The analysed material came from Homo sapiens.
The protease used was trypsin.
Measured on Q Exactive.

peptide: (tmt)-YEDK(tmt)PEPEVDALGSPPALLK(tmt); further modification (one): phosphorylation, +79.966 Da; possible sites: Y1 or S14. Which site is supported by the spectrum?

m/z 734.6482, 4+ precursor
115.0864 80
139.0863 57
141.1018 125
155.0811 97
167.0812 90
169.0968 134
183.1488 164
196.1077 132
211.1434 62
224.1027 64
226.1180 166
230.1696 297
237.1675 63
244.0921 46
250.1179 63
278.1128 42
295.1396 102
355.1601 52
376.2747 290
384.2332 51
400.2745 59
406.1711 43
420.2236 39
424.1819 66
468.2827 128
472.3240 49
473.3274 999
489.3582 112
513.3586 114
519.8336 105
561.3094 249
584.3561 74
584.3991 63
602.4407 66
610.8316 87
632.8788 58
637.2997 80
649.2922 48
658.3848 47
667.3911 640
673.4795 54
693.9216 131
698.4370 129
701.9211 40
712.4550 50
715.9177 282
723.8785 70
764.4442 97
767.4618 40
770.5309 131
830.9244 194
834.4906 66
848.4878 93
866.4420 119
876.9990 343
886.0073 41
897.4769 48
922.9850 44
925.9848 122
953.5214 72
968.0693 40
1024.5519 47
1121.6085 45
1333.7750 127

Site assignment: S14 ((tmt)-YEDK(tmt)PEPEVDALGS(ph)PPALLK(tmt)). Judged by b6++ at 610.8316, b10++ at 830.9244 and b11++ at 866.4420, the fit is to S14 and not to Y1.

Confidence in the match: very strong, 99%
Peaks accounted for:
m/z 376.2747: y1
m/z 489.3582: y2
m/z 602.4407: y3
m/z 673.4795: y4
m/z 770.5309: y5
m/z 637.2997: b3
m/z 610.8316: b6++
m/z 723.8785: b8++
m/z 830.9244: b10++
m/z 866.4420: b11++
m/z 922.9850: b12++
m/z 230.1696: tag ion